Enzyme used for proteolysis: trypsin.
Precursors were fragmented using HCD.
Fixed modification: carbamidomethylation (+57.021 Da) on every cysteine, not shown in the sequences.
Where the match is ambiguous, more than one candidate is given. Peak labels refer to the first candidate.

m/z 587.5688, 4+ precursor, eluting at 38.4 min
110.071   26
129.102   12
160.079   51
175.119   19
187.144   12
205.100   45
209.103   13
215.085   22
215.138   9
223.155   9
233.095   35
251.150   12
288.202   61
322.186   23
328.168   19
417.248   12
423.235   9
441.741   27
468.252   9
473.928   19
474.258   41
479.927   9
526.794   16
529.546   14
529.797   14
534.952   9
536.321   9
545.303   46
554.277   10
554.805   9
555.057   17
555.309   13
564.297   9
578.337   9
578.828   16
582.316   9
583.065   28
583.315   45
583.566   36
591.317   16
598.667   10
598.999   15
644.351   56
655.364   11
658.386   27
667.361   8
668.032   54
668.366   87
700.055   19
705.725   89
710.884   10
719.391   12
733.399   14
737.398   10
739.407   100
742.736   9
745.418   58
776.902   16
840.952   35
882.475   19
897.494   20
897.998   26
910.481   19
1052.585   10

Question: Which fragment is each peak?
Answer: y1 = 175.12, y2 = 288.20, y3 = 417.25, y4 = 545.30, y5 = 658.39, y6 = 745.42, y7 = 882.48, y7++ = 441.74, y9 = 1052.59, y9++ = 526.79, y10++ = 591.32, y11++ = 655.36, y12++ = 719.39, y12+++ = 479.93, y13++ = 776.90, y14++ = 840.95, y15++ = 897.49, y15+++ = 598.67, y17+++ = 668.03, y18+++ = 705.73, y18++++ = 529.55, y19+++ = 739.41, y19++++ = 554.81, b2 = 233.10, b5 = 554.28, b6 = 667.36, b8 = 910.48, b13++ = 733.40, b14+++ = 534.95, y10-H2O++ = 582.32, y12-NH3++ = 710.88, b2-H2O = 215.09, b3-H2O = 328.17, a2 = 205.10, p-H2O++++ = 583.07, p-NH3++++ = 583.32, internal TL-CO = 187.14, internal AH = 209.10, internal TL = 215.14, internal HI-CO = 223.16, internal HI = 251.15, internal LAH = 322.19, internal TLAH = 423.24, Imm-H = 110.07, y18++++ iso1 = 529.80, y19++++ iso1 = 555.06, y19++++ iso2 = 555.31, p-NH3++++ iso1 = 583.57, y15+++ iso1 = 599.00, y17+++ iso1 = 668.37, y15++ iso1 = 898.00

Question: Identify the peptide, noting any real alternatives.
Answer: MTLAHIKDQKEGLHSLQEIR (near certain, 99%)